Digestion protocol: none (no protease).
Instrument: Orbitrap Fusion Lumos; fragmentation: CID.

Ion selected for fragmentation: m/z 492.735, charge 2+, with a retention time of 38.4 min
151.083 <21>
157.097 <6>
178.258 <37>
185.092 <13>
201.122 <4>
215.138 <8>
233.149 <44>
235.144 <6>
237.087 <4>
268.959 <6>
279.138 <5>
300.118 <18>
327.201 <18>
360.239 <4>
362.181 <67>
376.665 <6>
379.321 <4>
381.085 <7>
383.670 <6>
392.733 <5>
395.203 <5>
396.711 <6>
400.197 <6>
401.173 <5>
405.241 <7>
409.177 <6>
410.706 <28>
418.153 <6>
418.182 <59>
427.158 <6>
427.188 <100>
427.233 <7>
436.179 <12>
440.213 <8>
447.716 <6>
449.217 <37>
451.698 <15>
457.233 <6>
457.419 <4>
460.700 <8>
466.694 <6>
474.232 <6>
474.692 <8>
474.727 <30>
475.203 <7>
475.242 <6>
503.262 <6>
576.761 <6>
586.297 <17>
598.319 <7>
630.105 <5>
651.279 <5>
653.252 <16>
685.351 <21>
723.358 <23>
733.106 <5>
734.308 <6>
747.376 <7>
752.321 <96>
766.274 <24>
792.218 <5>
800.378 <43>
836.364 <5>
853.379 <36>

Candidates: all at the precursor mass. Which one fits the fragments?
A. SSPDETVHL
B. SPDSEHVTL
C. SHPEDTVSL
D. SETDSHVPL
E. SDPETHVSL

B, namely SPDSEHVTL.

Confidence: very strong
Labelled peaks: {"157.097": "a2", "185.092": "b2", "201.122": "internal VT", "215.138": "y2-H2O", "233.149": "y2", "235.144": "y4^2+", "300.118": "b3", "376.665": "b7^2+", "418.182": "b8-H2O^2+", "427.188": "b8^2+", "440.213": "y8-H2O^2+", "449.217": "y8^2+", "598.319": "y5", "653.252": "b6", "685.351": "y6", "734.308": "b7-H2O", "752.321": "b7", "800.378": "y7"}